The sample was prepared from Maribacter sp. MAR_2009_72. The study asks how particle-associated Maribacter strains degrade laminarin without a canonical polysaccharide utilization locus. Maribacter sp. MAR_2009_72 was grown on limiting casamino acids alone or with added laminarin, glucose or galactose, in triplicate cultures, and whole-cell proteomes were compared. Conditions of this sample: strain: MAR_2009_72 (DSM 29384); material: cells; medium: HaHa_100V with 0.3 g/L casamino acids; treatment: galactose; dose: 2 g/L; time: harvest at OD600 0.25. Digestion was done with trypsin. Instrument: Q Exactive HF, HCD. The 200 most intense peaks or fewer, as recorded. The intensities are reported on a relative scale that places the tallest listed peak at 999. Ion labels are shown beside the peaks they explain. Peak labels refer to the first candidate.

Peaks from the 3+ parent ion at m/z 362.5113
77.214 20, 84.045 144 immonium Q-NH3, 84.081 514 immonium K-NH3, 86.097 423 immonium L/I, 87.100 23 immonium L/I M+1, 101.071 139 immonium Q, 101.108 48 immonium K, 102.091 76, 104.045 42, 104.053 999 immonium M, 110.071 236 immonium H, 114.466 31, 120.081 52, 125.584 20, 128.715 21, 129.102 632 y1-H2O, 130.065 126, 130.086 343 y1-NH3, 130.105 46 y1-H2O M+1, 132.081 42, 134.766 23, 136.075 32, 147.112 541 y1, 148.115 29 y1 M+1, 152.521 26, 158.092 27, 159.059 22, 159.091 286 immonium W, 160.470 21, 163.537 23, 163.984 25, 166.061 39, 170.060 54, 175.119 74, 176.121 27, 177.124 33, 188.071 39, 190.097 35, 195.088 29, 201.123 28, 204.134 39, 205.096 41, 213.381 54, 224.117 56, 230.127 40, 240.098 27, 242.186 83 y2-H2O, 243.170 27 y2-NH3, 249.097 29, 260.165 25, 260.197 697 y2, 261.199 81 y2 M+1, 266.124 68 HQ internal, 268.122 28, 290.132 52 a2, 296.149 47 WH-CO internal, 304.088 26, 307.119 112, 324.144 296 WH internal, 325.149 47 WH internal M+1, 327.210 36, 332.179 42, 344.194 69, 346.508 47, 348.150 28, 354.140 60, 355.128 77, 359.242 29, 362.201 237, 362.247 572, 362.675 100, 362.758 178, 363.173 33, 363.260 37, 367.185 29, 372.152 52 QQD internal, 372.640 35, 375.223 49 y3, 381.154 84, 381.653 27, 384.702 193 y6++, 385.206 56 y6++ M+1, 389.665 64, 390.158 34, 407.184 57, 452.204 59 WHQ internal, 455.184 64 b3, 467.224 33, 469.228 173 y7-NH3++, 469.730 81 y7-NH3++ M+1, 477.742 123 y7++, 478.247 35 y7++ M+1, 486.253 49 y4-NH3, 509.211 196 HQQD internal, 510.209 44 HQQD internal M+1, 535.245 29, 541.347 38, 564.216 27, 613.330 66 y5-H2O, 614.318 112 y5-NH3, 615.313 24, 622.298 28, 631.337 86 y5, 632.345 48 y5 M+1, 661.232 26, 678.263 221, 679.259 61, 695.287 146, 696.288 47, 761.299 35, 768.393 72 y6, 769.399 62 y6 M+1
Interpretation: MWHQQDLK (almost certain, 99%)
PTMs: none
Elemental formula: C48H72N14O13S
Precursor mass error: -0.3 ppm
Share of listed intensity explained: 65%
Cleavages seen: 6 of 7
Neutral mass: 1084.512 Da
Residues the ladder does not order: none